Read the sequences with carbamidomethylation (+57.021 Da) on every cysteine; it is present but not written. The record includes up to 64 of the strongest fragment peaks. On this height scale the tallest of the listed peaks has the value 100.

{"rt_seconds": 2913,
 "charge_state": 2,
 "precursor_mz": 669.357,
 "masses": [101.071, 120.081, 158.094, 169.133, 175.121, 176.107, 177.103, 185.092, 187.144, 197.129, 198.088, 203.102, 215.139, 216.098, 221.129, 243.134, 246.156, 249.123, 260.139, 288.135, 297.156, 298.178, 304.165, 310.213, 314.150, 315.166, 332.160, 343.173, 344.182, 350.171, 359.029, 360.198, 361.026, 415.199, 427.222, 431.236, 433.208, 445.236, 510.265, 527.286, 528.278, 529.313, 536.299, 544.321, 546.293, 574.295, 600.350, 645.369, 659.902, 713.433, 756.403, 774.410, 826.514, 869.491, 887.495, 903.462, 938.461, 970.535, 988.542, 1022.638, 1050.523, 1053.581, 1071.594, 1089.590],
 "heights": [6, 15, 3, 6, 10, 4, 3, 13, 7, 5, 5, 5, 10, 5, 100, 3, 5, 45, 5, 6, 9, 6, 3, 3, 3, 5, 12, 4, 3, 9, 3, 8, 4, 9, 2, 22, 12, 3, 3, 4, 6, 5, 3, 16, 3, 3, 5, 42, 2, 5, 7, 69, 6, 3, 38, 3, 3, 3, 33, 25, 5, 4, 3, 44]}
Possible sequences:
1. TFTTLETLANAR | 99%
Modified residues: none
Formula: C58H96N16O20
Backbone bonds with an ion: 10 of 11
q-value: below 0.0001
Protein: Glucose-6-phosphate isomerase (pgi, Q0RUK4)
Protein positions: 229-240
Species: Frankia alni
Fragment matches: 120.08: immonium F | 158.09: y1-NH3 | 175.12: y1 | 185.09: internal-TT-H2O | 187.14: internal-TL-CO | 197.13: internal-TL-H2O | 203.10: internal-TT | 215.14: internal-TL | 221.13: a2 | 243.13: internal-LE | 246.16: y2 | 249.12: b2 | 332.16: b3-H2O | 343.17: y3-NH3 | 344.18: internal-TLE | 350.17: b3 | 360.20: y3 | 431.24: y4 | 433.21: b4-H2O | 536.30: y10-H2O++ | 544.32: y5 | 546.29: b5-H2O | 645.37: y6 | 756.40: y7-H2O | 774.41: y7 | 869.49: y8-H2O | 887.50: y8 | 970.54: y9-H2O | 988.54: y9 | 1089.59: y10

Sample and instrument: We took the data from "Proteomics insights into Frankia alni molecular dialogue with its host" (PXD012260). Sample: Frankia alni ACN14a. Recorded for this sample: strain: ACN14a. Proteolytic enzyme: trypsin. The experiment used Q Exactive as its mass spectrometer.